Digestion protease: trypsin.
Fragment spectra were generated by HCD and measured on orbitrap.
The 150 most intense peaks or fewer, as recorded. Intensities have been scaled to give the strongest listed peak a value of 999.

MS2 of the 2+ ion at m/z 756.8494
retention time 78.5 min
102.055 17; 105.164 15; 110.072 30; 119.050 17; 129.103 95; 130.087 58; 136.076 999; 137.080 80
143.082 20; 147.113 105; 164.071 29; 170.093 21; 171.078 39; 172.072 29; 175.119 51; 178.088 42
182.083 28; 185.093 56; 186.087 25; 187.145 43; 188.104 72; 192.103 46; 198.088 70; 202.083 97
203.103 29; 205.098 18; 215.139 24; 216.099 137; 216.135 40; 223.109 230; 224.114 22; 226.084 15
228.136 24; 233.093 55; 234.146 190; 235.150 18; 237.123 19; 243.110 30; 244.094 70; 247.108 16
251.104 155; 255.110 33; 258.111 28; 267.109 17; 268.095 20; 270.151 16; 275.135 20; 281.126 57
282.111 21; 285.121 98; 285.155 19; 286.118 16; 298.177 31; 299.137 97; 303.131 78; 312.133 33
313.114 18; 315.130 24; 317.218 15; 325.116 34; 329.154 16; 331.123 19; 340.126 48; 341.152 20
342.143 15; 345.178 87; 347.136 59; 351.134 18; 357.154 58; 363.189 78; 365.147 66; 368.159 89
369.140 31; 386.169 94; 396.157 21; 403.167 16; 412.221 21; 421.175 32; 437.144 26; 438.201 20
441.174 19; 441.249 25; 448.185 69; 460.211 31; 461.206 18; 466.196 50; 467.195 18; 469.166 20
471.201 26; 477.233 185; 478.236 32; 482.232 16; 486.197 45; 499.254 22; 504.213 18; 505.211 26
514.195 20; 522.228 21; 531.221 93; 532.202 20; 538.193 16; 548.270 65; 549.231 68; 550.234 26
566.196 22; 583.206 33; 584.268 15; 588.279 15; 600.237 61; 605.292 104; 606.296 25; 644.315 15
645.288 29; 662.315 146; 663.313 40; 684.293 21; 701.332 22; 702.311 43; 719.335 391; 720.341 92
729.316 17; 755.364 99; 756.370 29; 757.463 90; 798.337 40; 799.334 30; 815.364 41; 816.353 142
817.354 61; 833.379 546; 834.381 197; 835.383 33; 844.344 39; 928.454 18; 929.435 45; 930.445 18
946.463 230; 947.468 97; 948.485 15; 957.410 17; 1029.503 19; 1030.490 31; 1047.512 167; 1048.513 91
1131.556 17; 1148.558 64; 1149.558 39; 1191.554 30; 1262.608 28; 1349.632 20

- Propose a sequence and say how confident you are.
  YSNTSINGAGANESK
Probability: 95%

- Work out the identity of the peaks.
  102.055 (immonium E) | 129.103 (y1-H2O) | 130.087 (y1-NH3) | 136.076 (immonium Y) | 137.080 (immonium Y iso1) | 147.113 (y1) | 172.072 (internal-NG) | 186.087 (internal-AN) | 188.104 (internal-NT-CO) | 198.088 (internal-NT-H2O) | 202.083 (internal-SN) | 216.099 (internal-NT) | 216.135 (y2-H2O) | 223.109 (a2) | 224.114 (a2 iso1) | 226.084 (internal-NE-H2O) | 228.136 (internal-IN) | 233.093 (b2-H2O) | 234.146 (y2) | 235.150 (y2 iso1) | 243.110 (internal-NGA) | 244.094 (internal-NE) | 251.104 (b2) | 285.121 (internal-SNT-H2O) | 285.155 (internal-ING) | 303.131 (internal-SNT) | 315.130 (internal-ANE) | 345.178 (y3-H2O) | 347.136 (b3-H2O) | 363.189 (y3) | 365.147 (b3) | 438.201 (a4) | 448.185 (b4-H2O) | 466.196 (b4) | 467.195 (b4 iso1) | 477.233 (y4) | 478.236 (y4 iso1) | 548.270 (y5) | 605.292 (y6) | 606.296 (y6 iso1) | 1029.503 (y11-H2O) | 1030.490 (y11-NH3) | 1047.512 (y11) | 1048.513 (y11 iso1) | 1148.558 (y12) | 1149.558 (y12 iso1) | 1262.608 (y13) | 1349.632 (y14)

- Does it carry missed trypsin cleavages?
  No missed sites.